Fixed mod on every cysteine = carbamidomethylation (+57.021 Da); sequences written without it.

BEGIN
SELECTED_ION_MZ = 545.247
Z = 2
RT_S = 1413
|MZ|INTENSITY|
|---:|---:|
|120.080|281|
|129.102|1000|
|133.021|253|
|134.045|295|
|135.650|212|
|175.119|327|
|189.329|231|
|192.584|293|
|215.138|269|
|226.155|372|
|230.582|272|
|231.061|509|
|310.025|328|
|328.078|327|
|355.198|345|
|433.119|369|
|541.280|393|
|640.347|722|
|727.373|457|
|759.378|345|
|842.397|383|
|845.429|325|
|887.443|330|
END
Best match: KPEWVSDND
P(correct): 99%
Not ruled out: none in contention
Modifications: none
Explained intensity: 44%
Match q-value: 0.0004
Source protein: Uncharacterized protein (Fjoh_2059, A5FI83)
Neutral mass: 1088.479 Da
Cleavage: one end was not made by the enzyme
Order not shown by the fragments: K1-P2
Fragment annotation:
134.05,y1
226.16,b2
231.06,y2-NH3
355.20,b3
433.12,y4-NH3
541.28,b4
640.35,b5
727.37,b6
842.40,b7

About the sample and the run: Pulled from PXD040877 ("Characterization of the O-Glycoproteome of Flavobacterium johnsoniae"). Derived from Flavobacterium johnsoniae UW101. Recorded for this sample: strain: UW101; extract: SDS-PAGE gel bands, trypsin digest. Proteolytic enzyme: trypsin. MS/MS acquired on Orbitrap Fusion Lumos.